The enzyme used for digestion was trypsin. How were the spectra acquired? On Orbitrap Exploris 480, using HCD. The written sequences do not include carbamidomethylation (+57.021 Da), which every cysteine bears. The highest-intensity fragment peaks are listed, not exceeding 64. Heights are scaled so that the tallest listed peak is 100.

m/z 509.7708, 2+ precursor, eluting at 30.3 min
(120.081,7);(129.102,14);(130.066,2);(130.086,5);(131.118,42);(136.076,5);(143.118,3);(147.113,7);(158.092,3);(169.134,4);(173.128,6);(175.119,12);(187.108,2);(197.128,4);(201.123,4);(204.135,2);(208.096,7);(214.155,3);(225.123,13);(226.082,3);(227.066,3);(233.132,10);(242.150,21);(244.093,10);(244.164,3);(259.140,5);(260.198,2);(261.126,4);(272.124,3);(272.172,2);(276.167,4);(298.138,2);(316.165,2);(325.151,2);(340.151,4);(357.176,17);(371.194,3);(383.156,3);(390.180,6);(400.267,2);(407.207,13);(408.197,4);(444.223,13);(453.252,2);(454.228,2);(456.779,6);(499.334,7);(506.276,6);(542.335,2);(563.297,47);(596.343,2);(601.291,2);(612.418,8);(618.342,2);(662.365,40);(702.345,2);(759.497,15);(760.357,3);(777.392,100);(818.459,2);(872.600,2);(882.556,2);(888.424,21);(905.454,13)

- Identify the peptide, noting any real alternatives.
  LQDVGVMTR
Reliability: confident

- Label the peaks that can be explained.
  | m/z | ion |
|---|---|
| 158.092 | y1-NH3 |
| 175.119 | y1 |
| 214.155 | a2 |
| 225.123 | b2-NH3 |
| 242.150 | b2 |
| 244.093 | int(QD) |
| 259.140 | y2-NH3 |
| 272.124 | int(DVG) |
| 276.167 | y2 |
| 340.151 | b3-NH3 |
| 357.176 | b3 |
| 371.194 | int(DVGV) |
| 390.180 | y3-NH3 |
| 407.207 | y3 |
| 444.223 | y8-H2O 2+ |
| 506.276 | y4 |
| 563.297 | y5 |
| 662.365 | y6 |
| 777.392 | y7 |
| 888.424 | y8-NH3 |
| 905.454 | y8 |

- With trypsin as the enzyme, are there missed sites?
  It has none.

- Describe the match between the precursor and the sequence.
  The m/z calculates to 509.7711, so the error is -0.7 ppm.

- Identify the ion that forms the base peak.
  The peak at m/z 777.392 belongs to y7, i.e. the last 7 residues (DVGVMTR), charge 1+.